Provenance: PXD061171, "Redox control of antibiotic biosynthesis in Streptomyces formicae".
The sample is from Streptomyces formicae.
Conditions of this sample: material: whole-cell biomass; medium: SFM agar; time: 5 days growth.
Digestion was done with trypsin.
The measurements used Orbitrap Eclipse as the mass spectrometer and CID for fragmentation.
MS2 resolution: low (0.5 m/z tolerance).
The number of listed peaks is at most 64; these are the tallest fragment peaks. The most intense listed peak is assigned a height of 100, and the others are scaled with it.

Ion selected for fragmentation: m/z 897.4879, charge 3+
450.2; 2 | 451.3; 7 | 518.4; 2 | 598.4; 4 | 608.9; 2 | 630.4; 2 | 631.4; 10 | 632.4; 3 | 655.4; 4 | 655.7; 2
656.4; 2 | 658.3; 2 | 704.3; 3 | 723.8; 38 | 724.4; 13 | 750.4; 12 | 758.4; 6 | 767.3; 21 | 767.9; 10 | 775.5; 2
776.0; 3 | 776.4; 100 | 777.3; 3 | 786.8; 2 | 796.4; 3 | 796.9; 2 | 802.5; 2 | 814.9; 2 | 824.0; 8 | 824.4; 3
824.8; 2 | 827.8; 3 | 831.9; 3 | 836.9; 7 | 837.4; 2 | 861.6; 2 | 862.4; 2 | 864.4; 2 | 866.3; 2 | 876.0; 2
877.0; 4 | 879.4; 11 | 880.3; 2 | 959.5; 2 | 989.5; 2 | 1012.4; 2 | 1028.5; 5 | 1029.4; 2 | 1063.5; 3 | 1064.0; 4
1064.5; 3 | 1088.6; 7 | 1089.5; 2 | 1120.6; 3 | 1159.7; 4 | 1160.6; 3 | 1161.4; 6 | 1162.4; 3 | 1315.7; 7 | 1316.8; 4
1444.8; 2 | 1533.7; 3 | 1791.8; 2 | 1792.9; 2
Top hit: [+304.2071]-NVIPNFVAGVEM[+15.9949]AEPFGFK[+304.2071] - fairly high
PTMs: a TMTpro tag on the N-terminus, oxidation on M12 and a TMTpro tag on K19
Calculated monoisotopic mass: 2689.4435 Da
Precursor mass error: -0.6 ppm
Explained intensity: 24%
Bonds covered: 15 of 18
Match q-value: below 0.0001
Protein match: Radical SAM protein (KY5_7297, A0A291QLJ1)
Protein's organism: Streptomyces formicae
Order not shown by the fragments: N1-V2, P4-F6
Ions assigned: 451.3 is y1; 598.4 is y2; 655.4 is y3; 802.5 is y4; 450.2 is y5²⁺; 1028.5 is y6; 518.4 is b2; 631.4 is b3; 989.5 is b6; 1088.6 is b7; 1159.7 is b8; 608.9 is b9²⁺; 1315.7 is b10; 658.3 is b10²⁺; 1444.8 is b11; 796.4 is b12²⁺; 831.9 is b13²⁺; 1791.8 is b14; 1120.6 is b18²⁺; 824.4 is b5-H2O; 632.4 is b3 isotope; 1029.4 is y6 isotope; 1089.5 is b7 isotope; 1160.6 is b8 isotope; 1316.8 is b10 isotope; 1792.9 is b14 isotope